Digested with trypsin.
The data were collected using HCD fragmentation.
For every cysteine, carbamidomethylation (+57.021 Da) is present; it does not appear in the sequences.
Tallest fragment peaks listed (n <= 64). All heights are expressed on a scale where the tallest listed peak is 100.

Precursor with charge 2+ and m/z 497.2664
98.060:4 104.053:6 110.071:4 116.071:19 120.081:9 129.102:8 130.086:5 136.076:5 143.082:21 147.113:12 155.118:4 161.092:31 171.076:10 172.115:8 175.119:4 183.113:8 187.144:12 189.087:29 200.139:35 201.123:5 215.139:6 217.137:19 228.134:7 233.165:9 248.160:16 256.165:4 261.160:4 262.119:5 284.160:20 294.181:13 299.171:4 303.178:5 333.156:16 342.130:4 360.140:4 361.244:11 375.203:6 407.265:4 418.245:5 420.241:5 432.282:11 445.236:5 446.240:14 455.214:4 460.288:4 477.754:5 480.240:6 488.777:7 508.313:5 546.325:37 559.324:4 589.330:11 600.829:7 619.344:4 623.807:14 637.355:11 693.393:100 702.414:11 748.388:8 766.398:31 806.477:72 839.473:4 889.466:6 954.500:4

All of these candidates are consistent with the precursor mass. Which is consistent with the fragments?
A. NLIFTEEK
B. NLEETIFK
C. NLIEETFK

B, NLEETIFK. How many b and y ions does each candidate match? 4 for A, 7 for B and 4 for C.

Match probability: 99%
Fragment matches:
  120.081 imm. F
  129.102 y1-H2O
  130.086 y1-NH3
  147.113 y1
  200.139 a2
  228.134 b2
  294.181 y2
  407.265 y3
  508.313 y4
  619.344 y5-H2O
  637.355 y5
  748.388 y6-H2O
  766.398 y6
Probable second peptide in the scan: STLFNALTK (2+, m/z 497.78): b2 189.087, y2 248.160, y3 361.244, y4 432.282, y5 546.325, y6 693.393, y7 806.477